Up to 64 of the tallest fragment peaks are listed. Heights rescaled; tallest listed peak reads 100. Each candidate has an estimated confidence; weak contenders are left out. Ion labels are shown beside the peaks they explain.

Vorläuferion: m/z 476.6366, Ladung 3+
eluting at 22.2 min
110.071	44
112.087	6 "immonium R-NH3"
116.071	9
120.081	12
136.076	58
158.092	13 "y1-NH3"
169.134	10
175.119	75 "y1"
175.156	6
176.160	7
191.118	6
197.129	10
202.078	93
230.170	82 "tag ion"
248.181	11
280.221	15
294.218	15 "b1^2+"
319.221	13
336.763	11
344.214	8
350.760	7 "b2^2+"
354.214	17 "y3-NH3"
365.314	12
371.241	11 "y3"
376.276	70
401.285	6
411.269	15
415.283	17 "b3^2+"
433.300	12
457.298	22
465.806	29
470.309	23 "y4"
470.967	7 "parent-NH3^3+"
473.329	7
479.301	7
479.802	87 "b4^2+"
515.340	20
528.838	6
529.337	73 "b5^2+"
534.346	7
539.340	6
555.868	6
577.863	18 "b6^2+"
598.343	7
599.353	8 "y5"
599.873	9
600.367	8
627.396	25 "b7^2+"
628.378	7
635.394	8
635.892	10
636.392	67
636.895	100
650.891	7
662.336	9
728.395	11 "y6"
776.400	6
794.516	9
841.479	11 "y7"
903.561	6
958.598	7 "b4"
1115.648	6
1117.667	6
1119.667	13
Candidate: (+229.16)-K(+229.16)IEEVPVR
Probability: 99%
PTMs: a TMT 6/10/11-plex tag on the N-terminus and a TMT 6/10/11-plex tag on K1
Mass error: -2.4 ppm
Intensity explained: 39%
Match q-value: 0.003
Order not shown by the fragments: none

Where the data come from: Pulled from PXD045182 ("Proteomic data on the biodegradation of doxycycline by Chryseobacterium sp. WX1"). Species: Chryseobacterium sp. P567. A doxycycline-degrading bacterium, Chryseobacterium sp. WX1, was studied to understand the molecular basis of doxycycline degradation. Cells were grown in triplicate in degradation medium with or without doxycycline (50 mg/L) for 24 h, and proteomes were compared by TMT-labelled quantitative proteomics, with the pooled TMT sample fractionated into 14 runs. Sample details: strain: WX1; material: cells; time: 24 h; medium: doxycycline degradation medium. Digestion protease: trypsin. MS/MS on Orbitrap Exploris 480, fragmentation by HCD.